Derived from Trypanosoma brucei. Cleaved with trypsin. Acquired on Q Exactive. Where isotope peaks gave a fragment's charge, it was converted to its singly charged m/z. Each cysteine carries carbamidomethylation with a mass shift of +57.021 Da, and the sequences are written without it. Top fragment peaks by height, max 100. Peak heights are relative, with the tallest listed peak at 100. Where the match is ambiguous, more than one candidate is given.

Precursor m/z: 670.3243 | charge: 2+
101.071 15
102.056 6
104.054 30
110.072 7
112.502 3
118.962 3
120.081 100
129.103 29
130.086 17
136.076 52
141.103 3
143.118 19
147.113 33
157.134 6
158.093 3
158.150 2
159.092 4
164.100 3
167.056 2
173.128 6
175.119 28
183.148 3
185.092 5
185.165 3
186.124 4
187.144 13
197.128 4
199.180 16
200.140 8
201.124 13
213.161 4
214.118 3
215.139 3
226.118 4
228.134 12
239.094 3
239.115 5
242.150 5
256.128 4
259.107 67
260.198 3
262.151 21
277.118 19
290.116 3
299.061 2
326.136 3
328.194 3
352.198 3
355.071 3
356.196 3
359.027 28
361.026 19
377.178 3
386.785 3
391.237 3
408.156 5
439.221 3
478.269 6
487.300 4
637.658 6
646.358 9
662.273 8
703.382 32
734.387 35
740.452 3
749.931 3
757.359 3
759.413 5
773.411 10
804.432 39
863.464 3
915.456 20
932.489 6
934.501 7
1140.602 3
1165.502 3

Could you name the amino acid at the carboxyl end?
K, that is, lysine.

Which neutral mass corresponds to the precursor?
With 1.00728 as the proton mass, (m/z − 1.00728) × 2 = 1338.634 Da.

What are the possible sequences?
(+42.01)-SFMQTGPASMLK
Estimated probability: 99%

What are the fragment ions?
101.071  imm Q
102.056  a1
104.054  imm M
120.081  imm F
129.103  y1-H2O
130.086  y1-NH3
147.113  y1
226.118  int GPA
256.128  int TGP
259.107  b2-H2O
260.198  y2
277.118  b2
290.116  int ASM
352.198  y7 2+
391.237  y3
408.156  b3
478.269  y4
646.358  y6
703.382  y7
804.432  y8
915.456  y9-NH3
932.489  y9

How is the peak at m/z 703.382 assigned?
The ion at m/z 703.382 is y7, corresponding to the last 7 residues (GPASMLK), charge 1+.

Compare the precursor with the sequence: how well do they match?
Calculation gives m/z 670.3229, hence an error of +2.1 ppm.